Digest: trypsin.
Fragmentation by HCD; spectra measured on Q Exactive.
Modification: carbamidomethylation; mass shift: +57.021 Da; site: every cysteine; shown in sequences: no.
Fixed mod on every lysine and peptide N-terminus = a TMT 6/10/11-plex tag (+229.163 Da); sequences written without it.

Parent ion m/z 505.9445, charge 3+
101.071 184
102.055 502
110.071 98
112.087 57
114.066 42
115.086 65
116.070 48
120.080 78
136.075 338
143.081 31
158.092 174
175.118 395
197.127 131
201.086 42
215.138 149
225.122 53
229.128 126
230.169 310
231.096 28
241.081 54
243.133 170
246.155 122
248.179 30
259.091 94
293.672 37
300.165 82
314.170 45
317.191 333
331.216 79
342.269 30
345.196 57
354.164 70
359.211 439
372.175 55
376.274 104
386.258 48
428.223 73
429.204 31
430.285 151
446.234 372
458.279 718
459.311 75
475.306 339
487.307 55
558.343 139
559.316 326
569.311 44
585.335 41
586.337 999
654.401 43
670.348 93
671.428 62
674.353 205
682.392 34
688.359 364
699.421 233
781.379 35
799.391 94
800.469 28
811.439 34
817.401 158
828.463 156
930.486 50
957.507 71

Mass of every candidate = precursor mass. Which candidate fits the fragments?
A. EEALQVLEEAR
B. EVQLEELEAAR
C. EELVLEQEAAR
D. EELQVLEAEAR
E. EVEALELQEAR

Option B, EVQLEELEAAR. Matching b and y ions: 3 for A, 14 for B, 5 for C, 6 for D and 4 for E.

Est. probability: 0.99
Ions assigned: 101.071 -> immonium Q | 102.055 -> immonium E | 112.087 -> immonium R-NH3 | 115.086 -> int(AA-CO) | 143.081 -> int(AA) | 158.092 -> y1-NH3 | 175.118 -> y1 | 201.086 -> int(EA) | 215.138 -> int(LE-CO) | 225.122 -> int(LE-H2O) | 229.128 -> y2-NH3 | 230.169 -> intact tag | 231.096 -> int(EE-CO) | 241.081 -> int(EE-H2O) | 243.133 -> int(LE) | 246.155 -> y2 | 259.091 -> int(EE) | 300.165 -> y3-NH3 | 314.170 -> int(LEA) | 317.191 -> y3 | 331.216 -> a1 | 354.164 -> int(LEE-H2O) | 359.211 -> b1 | 372.175 -> int(LEE) | 428.223 -> y4-H2O | 429.204 -> y4-NH3 | 430.285 -> a2 | 446.234 -> y4 | 458.279 -> b2 | 558.343 -> a3 | 559.316 -> y5 | 569.311 -> b3-NH3 | 586.337 -> b3 | 670.348 -> y6-H2O | 671.428 -> a4 | 682.392 -> b4-NH3 | 688.359 -> y6 | 699.421 -> b4 | 799.391 -> y7-H2O | 800.469 -> a5 | 811.439 -> b5-NH3 | 817.401 -> y7 | 828.463 -> b5 | 930.486 -> y8 | 957.507 -> b6